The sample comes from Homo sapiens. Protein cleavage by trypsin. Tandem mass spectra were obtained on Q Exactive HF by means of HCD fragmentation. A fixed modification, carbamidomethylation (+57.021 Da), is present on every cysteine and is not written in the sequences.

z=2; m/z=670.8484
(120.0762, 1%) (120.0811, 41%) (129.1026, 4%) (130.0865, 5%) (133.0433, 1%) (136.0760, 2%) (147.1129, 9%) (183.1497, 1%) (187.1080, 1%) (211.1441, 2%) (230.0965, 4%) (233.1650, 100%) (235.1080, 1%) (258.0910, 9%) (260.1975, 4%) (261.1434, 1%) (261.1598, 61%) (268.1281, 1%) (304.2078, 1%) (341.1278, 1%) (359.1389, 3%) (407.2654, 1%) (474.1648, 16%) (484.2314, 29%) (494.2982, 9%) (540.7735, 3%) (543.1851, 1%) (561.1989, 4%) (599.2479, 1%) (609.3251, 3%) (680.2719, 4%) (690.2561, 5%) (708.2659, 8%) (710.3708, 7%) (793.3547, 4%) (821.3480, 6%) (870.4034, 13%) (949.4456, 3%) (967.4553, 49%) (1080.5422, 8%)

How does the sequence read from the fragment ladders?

In neutral form, the 2+ precursor at m/z 670.8484 has a mass of 1339.682 Da.

From the C-terminus, the y series, with water plus one proton (19.018) as its origin:
y1 147.1129: +128.0951 = K
y2 260.1975: +113.0846 = L/I
y3 407.2654: +147.0679 = F
y4 494.2982: +87.0328 = S
y5 609.3251: +115.0269 = D
y6 710.3708: +101.0457 = T
y7 870.4034: +160.0326 = C(+57.02)
y8 967.4553: +97.0519 = P
y9 1080.5422: +113.0869 = L/I
From: last y ion; to: whole peptide (MH+); difference: 260.15 = a mass that would fit F + L/I

Combined: [260.15 Da]LPCTDSFLK. These steps give only the mass of each gap. Read L as L or I.

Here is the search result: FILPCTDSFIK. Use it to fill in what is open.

260.15 = FI (calculated 260.152)
Calculated mass 1339.685 Da; observed 1339.682 Da.

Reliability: 99%
What each peak is: immonium F 120.0811 | y1-H2O 129.1026 | y1-NH3 130.0865 | immonium C(cam) 133.0433 | y1 147.1129 | internal-LP-CO 183.1497 | internal-LP 211.1441 | internal-PC-CO 230.0965 | a2 233.1650 | internal-SF 235.1080 | internal-PC 258.0910 | y2 260.1975 | b2 261.1598 | internal-PCT-H2O 341.1278 | internal-PCT 359.1389 | y3 407.2654 | internal-PCTD 474.1648 | y8++ 484.2314 | y4 494.2982 | y9++ 540.7735 | internal-PCTDS 561.1989 | y5 609.3251 | internal-PCTDSF 708.2659 | y6 710.3708 | y7 870.4034 | y8-H2O 949.4456 | y8 967.4553 | y9 1080.5422